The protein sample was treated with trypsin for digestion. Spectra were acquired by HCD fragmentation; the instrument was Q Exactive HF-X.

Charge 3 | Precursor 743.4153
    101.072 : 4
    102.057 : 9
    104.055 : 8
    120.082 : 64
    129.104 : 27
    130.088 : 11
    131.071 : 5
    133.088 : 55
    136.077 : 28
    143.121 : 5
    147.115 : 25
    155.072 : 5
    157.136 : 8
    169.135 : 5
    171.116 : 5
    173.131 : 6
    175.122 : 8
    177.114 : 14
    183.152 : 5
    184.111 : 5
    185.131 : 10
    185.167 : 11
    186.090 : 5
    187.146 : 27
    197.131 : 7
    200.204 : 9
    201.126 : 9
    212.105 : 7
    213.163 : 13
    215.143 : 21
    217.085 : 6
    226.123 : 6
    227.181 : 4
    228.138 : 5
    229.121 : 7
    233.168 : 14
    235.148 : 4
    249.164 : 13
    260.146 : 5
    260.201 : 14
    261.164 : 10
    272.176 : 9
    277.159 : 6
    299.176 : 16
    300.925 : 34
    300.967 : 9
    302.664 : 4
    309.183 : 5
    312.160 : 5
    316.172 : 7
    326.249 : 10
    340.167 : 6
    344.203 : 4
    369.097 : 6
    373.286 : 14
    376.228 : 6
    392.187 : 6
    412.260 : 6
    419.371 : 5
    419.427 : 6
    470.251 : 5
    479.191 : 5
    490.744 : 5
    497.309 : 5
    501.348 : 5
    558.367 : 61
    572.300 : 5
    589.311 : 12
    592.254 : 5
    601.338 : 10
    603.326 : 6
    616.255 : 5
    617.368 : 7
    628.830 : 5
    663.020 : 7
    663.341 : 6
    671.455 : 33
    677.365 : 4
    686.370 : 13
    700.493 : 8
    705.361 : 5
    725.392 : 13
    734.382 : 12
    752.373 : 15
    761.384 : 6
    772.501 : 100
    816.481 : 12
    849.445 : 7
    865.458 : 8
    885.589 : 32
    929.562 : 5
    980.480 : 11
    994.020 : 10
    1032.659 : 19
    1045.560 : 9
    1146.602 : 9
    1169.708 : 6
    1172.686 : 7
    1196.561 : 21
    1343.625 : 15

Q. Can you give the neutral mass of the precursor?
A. 2227.224 Da = 3 × (m/z − 1.00728).

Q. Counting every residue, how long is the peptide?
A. It has 19 residues.

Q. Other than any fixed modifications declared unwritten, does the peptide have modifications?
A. No, nothing to report.

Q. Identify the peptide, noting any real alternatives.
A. MKETVYIDSEFITLGQLLK [90%]

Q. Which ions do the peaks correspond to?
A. 772.501: y7; 120.082: imm F; 558.367: y5; 671.455: y6; 885.589: y8; 136.077: imm Y; 187.146: y3^2; 129.104: y1-18; 147.115: y1; 1196.561: b10; 215.143: internal IT; 1032.659: y9; 299.176: internal LGQ; 1343.625: b11; 752.373: b6; 233.168: internal FI-28; 260.201: y2; 373.286: y3; 249.164: internal YI-28; 589.311: b5; 980.480: b8; 130.088: y1-17; 261.164: internal FI; 102.057: imm E; 201.126: internal TV; 865.458: b7; 104.055: imm M; 229.121: internal ID; 197.131: internal IT-18; 412.260: internal LGQL; 392.187: internal YID; 277.159: internal YI; 173.131: internal TV-28; 376.228: internal VYI; 217.085: internal SE; 501.348: y4; 143.121: internal LG-28; 260.146: b2; 186.090: b3-18^2; 171.116: internal LG; 490.744: b8^2; 101.072: imm Q